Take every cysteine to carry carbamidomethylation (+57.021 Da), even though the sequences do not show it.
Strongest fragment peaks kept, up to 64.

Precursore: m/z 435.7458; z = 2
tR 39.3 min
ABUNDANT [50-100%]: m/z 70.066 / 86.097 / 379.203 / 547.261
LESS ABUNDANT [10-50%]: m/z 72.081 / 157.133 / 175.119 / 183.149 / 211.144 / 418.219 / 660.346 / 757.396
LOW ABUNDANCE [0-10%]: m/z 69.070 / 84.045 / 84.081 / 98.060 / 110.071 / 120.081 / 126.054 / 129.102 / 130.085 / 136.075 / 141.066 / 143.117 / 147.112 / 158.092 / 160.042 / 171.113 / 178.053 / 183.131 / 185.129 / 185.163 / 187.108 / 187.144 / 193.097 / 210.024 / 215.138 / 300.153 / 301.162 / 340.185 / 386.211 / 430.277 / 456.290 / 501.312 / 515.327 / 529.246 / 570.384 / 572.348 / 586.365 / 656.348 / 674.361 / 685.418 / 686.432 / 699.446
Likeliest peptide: IPLEGWR (confidence 0.99)
Mods: none
Molecular formula: C41H63N11O10
Monoisotopic mass: 869.4759 Da
Precursor mass error: +1.3 ppm
Matched intensity: 80%
Measured neutral mass: 869.477 Da
Order not shown by the fragments: G5-W6
Fragment assignments: Imm-P (70.066) | Imm-E-H2O (84.045) | Imm-L/I (86.097) | y1-NH3 (158.092) | y1 (175.119) | a2 (183.149) | b2 (211.144) | int. LEG (300.153) | int. PLE (340.185) | y6++ (379.203) | y3 (418.219) | y4-H2O (529.246) | y4 (547.261) | y5 (660.346) | y6 (757.396)

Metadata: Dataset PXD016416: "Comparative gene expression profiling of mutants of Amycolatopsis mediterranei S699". This sample is of Amycolatopsis mediterranei S699 origin. Sample conditions: material: cells. Peptides were generated by digestion with trypsin. Instrument | Q Exactive.